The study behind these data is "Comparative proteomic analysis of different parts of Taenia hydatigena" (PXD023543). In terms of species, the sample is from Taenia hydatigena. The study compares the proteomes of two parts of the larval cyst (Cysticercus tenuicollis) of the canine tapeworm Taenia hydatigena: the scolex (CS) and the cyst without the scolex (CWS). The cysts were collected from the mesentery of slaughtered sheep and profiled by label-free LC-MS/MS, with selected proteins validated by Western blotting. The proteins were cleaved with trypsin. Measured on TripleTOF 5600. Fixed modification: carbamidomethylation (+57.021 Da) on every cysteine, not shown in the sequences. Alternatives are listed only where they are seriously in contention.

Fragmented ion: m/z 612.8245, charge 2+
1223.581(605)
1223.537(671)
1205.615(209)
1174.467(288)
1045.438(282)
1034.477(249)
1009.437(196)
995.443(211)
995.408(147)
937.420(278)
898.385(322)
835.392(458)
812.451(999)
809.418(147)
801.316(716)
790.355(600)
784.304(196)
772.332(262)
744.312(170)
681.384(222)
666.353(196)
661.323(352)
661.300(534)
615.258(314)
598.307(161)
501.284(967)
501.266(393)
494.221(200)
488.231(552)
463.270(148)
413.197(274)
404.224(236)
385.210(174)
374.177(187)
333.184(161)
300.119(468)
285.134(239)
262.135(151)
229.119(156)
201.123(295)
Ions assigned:
y_2 +DK: 262.14
y_4 +PE: 488.23
y_7 +PVK: 812.45
y_8(2+) +I: 463.27
b_3 +(ac)-AAD: 300.12
b_4 +I: 413.20
y_5-H2O: 598.31
Peptide: (ac)-AADIPVKPEDK
Chance of being right: 90%
Lower-ranked matches: n/a
Modified residues: acetylation on the N-terminus
Theoretical neutral mass: 1223.6398 Da
Precursor mass error: -4.3 ppm
Matched intensity: 21%
Cleavages seen: 4 of 10
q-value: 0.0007
From protein: Platelet-activating factor acetylhydrolase IB subunit gamma (TcWFU_008513, A0ABR4QI70)
Location: 2-12
Stretches of unproven order: A1-D3, P5-K7, P8-E9, D10-K11
Probably co-isolated: HFQSDEGPFECPAGTR, 3+, precursor 612.27. Ions: b_2 285.13, y_3 333.18, y_4 404.22, y_6 661.30, b_7 801.32, y_8 937.42, b_9 1045.44, b_10 1174.47